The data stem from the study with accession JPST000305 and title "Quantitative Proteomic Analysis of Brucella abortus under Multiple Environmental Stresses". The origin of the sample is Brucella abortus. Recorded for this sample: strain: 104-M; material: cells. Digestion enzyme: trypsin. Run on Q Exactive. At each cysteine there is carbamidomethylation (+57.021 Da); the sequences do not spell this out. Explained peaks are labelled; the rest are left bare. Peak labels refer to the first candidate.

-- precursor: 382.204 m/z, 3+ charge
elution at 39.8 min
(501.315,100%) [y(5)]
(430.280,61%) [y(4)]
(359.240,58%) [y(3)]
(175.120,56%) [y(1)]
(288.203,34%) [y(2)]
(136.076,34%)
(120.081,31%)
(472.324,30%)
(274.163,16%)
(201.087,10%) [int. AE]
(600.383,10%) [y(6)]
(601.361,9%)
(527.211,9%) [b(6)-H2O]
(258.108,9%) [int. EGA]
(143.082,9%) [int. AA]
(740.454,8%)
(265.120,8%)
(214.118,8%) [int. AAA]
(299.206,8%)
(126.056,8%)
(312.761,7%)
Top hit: SEGAEAVAAAIR, very strong, 99%
Calculated mass: 1143.5884 Da; Share of listed intensity explained: 69%; From protein: 7-alpha-hydroxysteroid dehydrogenase (BruAb1_1604, Q57BQ7); Residues: 45-56; Neutral mass: 1143.590 Da; Order not shown by the fragments: S1-A6